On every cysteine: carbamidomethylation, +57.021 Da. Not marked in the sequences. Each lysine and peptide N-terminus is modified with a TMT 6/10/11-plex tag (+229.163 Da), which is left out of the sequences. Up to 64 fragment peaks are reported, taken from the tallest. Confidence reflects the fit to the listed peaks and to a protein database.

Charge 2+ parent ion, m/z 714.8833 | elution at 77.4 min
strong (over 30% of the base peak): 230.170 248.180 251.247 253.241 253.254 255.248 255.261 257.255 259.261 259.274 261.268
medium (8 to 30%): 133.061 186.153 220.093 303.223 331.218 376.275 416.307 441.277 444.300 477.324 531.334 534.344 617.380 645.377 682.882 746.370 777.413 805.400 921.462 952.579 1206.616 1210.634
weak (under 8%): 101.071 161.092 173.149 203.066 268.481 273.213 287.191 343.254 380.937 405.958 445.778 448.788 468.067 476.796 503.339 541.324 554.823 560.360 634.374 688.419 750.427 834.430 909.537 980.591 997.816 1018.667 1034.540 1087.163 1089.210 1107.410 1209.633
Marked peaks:
  376.275 y(1)
  477.324 y(2)
  331.218 b(1)
  444.300 b(2)
  531.334 b(3)
  645.377 b(4)
  805.400 b(5)
  560.360 y(3)-CH4SO
  834.430 y(5)-CH4SO
  921.462 y(6)-CH4SO
  303.223 a(1)
  416.307 a(2)
  503.339 a(3)
  617.380 a(4)
  777.413 a(5)
  682.882 parent-CH4SO²⁺
  230.170 cleaved tag
Likeliest peptide: TISNCM[Oxidation]TK
Estimated confidence: 0.90
Runners-up: n/a
Modifications: oxidation on M6
Elemental formula: C53[13C]8H107N13[15N]2O19S2
Mass error: +0.2 ppm
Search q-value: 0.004
Precursor neutral mass: 1427.752 Da

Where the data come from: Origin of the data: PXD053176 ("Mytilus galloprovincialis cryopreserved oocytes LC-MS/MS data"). Derived from Mytilus galloprovincialis. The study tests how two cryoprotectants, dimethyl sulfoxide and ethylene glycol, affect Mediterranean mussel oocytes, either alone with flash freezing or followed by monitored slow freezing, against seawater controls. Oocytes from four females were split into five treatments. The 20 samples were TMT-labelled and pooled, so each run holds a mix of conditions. Experimental condition: material: oocytes; multiplexed conditions: seawater control, DMSO 1.5 M, ethylene glycol 1.5 M, each cryoprotectant with flash freezing or monitored slow freezing; fraction: 6. Digestion was done with trypsin. Analysis was carried out on LTQ Orbitrap Elite.